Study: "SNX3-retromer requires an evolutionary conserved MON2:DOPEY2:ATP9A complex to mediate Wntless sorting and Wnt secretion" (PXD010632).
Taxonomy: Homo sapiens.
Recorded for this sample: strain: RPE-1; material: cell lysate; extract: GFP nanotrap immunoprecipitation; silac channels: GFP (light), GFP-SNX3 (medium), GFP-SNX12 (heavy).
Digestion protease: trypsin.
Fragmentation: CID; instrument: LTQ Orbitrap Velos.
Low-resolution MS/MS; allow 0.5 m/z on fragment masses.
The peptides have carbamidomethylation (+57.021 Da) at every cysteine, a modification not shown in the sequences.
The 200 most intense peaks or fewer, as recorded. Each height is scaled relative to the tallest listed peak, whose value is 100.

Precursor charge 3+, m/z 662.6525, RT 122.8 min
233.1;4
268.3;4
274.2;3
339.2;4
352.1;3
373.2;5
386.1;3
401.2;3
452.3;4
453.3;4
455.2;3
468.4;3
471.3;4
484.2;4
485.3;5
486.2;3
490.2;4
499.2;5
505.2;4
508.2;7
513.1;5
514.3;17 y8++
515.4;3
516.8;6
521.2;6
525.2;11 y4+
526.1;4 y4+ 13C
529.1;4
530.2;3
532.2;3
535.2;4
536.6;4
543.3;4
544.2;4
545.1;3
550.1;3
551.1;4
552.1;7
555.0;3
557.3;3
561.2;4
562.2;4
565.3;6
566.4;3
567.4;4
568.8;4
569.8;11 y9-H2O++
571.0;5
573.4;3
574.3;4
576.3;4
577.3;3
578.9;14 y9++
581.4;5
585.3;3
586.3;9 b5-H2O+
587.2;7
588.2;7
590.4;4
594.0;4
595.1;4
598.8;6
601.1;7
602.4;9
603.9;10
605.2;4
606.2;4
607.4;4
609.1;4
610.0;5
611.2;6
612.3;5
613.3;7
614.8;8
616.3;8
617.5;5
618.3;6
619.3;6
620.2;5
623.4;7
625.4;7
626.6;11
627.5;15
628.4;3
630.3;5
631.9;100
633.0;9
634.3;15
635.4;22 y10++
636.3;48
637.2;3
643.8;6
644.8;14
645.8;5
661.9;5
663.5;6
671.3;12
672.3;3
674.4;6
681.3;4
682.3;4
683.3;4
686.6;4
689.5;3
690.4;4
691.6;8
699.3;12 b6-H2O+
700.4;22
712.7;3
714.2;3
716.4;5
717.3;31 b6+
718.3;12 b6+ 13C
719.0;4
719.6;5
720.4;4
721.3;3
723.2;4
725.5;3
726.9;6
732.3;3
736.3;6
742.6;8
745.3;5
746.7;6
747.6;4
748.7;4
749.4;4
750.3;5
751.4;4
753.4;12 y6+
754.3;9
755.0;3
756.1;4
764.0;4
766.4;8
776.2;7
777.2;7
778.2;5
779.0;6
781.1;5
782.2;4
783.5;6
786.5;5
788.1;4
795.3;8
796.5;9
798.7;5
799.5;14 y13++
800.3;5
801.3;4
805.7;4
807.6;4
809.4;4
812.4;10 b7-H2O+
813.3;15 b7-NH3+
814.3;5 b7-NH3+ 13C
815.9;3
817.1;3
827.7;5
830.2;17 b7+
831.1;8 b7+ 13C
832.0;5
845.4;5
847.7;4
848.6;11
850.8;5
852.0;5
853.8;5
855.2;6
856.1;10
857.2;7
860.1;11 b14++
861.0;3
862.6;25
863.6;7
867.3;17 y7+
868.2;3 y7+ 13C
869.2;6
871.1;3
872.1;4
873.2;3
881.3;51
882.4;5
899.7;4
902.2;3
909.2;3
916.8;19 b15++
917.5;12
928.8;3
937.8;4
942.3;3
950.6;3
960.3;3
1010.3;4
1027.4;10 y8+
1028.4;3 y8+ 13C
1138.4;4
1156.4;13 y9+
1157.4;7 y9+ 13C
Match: SWDTNLIECNLDQELK[Label:13C(6)15N(2)] [0.99]
Elemental formula: C78[13C]6H132N20[15N]2O31S
Calculated monoisotopic mass: 1984.9292 Da
Precursor mass error: +3.3 ppm
Matched intensity: 22%
Backbone bonds with an ion: 9 of 15
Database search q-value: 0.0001
Residues the ladder does not order: S1-D3, T4-L6, L11-D12, Q13-E14